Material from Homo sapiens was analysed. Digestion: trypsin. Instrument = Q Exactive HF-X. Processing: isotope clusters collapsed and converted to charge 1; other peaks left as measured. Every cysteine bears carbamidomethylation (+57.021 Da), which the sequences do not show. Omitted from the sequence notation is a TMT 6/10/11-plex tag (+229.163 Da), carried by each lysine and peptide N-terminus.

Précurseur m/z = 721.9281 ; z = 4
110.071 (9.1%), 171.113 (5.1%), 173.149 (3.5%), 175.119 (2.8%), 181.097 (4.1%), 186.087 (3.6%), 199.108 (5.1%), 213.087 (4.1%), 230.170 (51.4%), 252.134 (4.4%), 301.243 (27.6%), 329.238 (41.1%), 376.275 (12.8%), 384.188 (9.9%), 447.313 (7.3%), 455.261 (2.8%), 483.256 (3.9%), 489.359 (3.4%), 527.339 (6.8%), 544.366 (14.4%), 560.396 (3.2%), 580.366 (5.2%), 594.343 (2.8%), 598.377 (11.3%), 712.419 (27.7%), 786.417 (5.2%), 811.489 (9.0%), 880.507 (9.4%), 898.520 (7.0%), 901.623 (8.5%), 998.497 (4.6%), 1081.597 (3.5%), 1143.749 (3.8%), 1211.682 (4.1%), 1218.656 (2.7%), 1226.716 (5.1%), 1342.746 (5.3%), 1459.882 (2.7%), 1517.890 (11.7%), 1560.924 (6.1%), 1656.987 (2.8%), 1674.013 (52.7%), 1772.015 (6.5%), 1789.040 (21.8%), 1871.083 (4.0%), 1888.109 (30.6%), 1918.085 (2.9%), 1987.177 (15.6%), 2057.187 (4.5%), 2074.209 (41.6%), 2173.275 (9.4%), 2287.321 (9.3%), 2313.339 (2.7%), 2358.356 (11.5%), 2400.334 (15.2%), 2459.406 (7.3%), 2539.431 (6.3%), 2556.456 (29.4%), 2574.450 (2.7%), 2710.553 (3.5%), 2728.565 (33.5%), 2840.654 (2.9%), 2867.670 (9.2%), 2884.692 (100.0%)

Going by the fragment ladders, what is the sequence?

For the precursor at m/z 721.9281 in charge state 4+, the neutral mass is 2883.683 Da.

The y ions, taken from the C-terminus, build up from water plus a proton (19.018):
y1 376.275: +357.257 = K(+229.16)
y2 447.313: +71.038 = A
y3 544.366: +97.053 = P
y4 901.623: +357.257 = K(+229.16)
y6 1143.749: +242.126 = a gap that fits E + L/I (order open)
y8 1459.882: +316.133 = a gap that fits C(+57.02) + R (order open)
y9 1560.924: +101.042 = T
y10 1674.013: +113.089 = L/I
y11 1789.040: +115.027 = D
y12 1888.109: +99.069 = V
y13 1987.177: +99.068 = V
y14 2074.209: +87.032 = S
y15 2173.275: +99.066 = V
y16 2287.321: +114.046 = N
y17 2358.356: +71.035 = A
y18 2459.406: +101.050 = T
y19 2556.456: +97.050 = P
Going from the last y ion to the whole peptide (MH+): 328.23 = V with the terminal +229.16

b ladder, starting at 1.007 for a proton, read from the N-terminus:
b1 329.238: +328.231 = V with the terminal +229.16
b3 527.339: +198.101 = a gap that fits P + T (order open)
b4 598.377: +71.038 = A
b5 712.419: +114.042 = N
b6 811.489: +99.070 = V
b7 898.520: +87.031 = S
b 1211.682: +313.162 = unidentified residues

What the steps support is VPTANVSVVDLT<gap 316.133><gap 242.126>KPAK; they leave the rest open. Each L may be isoleucine.

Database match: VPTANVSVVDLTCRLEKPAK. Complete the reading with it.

The gap of 316.133 is C[Carbamidomethyl]R, calculated 316.132.
The gap of 242.126 is LE, calculated 242.127.
The peptide's calculated mass is 2883.682 Da.

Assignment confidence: 99%
Marked peaks:
y1 +K	376.28
y2 +A	447.31
y3 +P	544.37
y4 +K	901.62
y6 +LE	1143.75
y8 +CR	1459.88
y9 +T	1560.92
y10 +L	1674.01
y11 +D	1789.04
y12 +V	1888.11
y13 +V	1987.18
y14 +S	2074.21
y15 +V	2173.28
y16 +N	2287.32
y17 +A	2358.36
y18 +T	2459.41
y19 +P	2556.46
b1 +V	329.24
b3 +PT	527.34
b4 +A	598.38
b5 +N	712.42
b6 +V	811.49
b7 +S	898.52
b10 +VVD	1211.68
y10-NH3	1656.99
y11-NH3	1772.02
y12-NH3	1871.08
y14-NH3	2057.19
y19-NH3	2539.43
b4-H2O	580.37
b7-H2O	880.51
a1	301.24
precursor	2884.69
int. PT-CO	171.11
int. PT-H2O	181.10
int. AN	186.09
int. PT	199.11
int. PTAN	384.19
int. PTANV	483.26
tag ion	230.17